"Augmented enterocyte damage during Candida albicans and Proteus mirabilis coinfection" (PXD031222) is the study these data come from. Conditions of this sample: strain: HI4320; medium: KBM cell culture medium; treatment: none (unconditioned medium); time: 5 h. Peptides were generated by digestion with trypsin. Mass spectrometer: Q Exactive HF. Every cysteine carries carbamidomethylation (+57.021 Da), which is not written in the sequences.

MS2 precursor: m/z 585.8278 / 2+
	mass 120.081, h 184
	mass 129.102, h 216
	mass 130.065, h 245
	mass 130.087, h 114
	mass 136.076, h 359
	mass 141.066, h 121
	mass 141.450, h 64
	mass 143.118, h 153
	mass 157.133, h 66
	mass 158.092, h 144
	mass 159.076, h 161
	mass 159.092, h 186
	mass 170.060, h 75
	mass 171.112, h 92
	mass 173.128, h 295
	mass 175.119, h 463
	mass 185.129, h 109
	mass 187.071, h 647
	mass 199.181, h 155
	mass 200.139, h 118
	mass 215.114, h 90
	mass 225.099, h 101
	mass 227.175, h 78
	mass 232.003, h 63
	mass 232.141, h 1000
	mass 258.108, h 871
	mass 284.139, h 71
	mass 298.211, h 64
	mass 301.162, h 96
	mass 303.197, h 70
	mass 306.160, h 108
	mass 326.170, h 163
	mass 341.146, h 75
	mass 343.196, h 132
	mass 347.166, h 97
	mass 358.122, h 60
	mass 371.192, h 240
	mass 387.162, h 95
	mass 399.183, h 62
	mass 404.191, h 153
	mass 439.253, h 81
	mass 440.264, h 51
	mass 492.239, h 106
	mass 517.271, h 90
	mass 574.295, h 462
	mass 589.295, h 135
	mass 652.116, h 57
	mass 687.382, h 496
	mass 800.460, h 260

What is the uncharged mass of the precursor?
From (m/z − 1.00728) × 2 we get 1169.641 Da.

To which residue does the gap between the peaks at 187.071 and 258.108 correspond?
The separation is 71.037, consistent with alanine (A) at residue mass 71.037.

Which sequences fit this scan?
GEALIIGIGN(deam)GR [confident, 99%]

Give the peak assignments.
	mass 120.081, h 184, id ?
	mass 129.102, h 216, id ?
	mass 130.065, h 245, id ?
	mass 130.087, h 114, id ?
	mass 136.076, h 359, id ?
	mass 141.066, h 121, id ?
	mass 141.450, h 64, id ?
	mass 143.118, h 153, id int(IG-CO)
	mass 157.133, h 66, id int(AL-CO)
	mass 158.092, h 144, id y1-NH3
	mass 159.076, h 161, id a2
	mass 159.092, h 186, id ?
	mass 170.060, h 75, id ?
	mass 171.112, h 92, id int(IG)
	mass 173.128, h 295, id ?
	mass 175.119, h 463, id y1
	mass 185.129, h 109, id int(AL)
	mass 187.071, h 647, id b2
	mass 199.181, h 155, id int(LI-CO)
	mass 200.139, h 118, id ?
	mass 215.114, h 90, id y2-NH3
	mass 225.099, h 101, id ?
	mass 227.175, h 78, id int(LI)
	mass 232.003, h 63, id ?
	mass 232.141, h 1000, id y2
	mass 258.108, h 871, id b3
	mass 284.139, h 71, id ?
	mass 298.211, h 64, id int(ALI)
	mass 301.162, h 96, id ?
	mass 303.197, h 70, id ?
	mass 306.160, h 108, id ?
	mass 326.170, h 163, id ?
	mass 341.146, h 75, id ?
	mass 343.196, h 132, id a4
	mass 347.166, h 97, id y3
	mass 358.122, h 60, id ?
	mass 371.192, h 240, id b4
	mass 387.162, h 95, id y4-NH3
	mass 399.183, h 62, id ?
	mass 404.191, h 153, id y4
	mass 439.253, h 81, id ?
	mass 440.264, h 51, id ?
	mass 492.239, h 106, id ?
	mass 517.271, h 90, id y5
	mass 574.295, h 462, id y6
	mass 589.295, h 135, id ?
	mass 652.116, h 57, id ?
	mass 687.382, h 496, id y7
	mass 800.460, h 260, id y8

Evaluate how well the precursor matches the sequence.
Calculation gives m/z 585.8275, hence an error of +0.5 ppm.

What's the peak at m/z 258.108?
m/z 258.108 is identified as b3, representing the first 3 residues (GEA), charge 1+.